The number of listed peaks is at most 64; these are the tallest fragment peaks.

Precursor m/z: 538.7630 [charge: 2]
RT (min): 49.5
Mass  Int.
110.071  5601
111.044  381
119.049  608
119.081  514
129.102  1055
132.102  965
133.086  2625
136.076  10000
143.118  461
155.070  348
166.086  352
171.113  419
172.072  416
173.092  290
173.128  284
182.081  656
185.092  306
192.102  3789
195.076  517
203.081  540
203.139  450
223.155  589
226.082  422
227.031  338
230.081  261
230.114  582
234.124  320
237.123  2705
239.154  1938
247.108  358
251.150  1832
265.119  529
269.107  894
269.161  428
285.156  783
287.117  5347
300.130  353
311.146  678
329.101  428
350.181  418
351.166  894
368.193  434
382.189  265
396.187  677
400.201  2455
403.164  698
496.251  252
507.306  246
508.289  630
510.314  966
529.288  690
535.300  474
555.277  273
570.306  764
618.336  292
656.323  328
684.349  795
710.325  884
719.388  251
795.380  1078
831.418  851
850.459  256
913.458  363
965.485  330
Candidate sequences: {"YTQNGILHM": "near certain, 99%"}
Mods: none; Error: -0.6 ppm; Intensity explained: 56%; Cleavages seen: 6 of 8; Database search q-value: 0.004; Protein: RNA polymerase II subunit A C-terminal domain phosphatase SSU72 (SSU72, Q9NP77)
Explained peaks: 110.071 (imm. H) | 136.076 (imm. Y) | 143.118 (GI-CO internal) | 171.113 (GI internal) | 172.072 (NG internal) | 223.155 (LH-CO internal) | 230.114 (TQ internal) | 237.123 (a2) | 247.108 (b2-H2O) | 251.150 (LH internal) | 265.119 (b2) | 269.107 (y2-H2O) | 285.156 (NGI internal) | 287.117 (y2) | 300.130 (QNG internal) | 382.189 (y3-H2O) | 400.201 (y3) | 570.306 (y5) | 684.349 (y6) | 795.380 (y7-NH3) | 913.458 (y8)

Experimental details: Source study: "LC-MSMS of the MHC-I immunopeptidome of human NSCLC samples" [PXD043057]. Sample from Homo sapiens. Conditions of this sample: material: lung tumor tissue; clinical group: non-small cell lung carcinoma; extract: MHC class I immunoprecipitation (W6/32), eluted peptides. No enzymatic digestion preceded the measurement of these peptides. Run on orbitrap.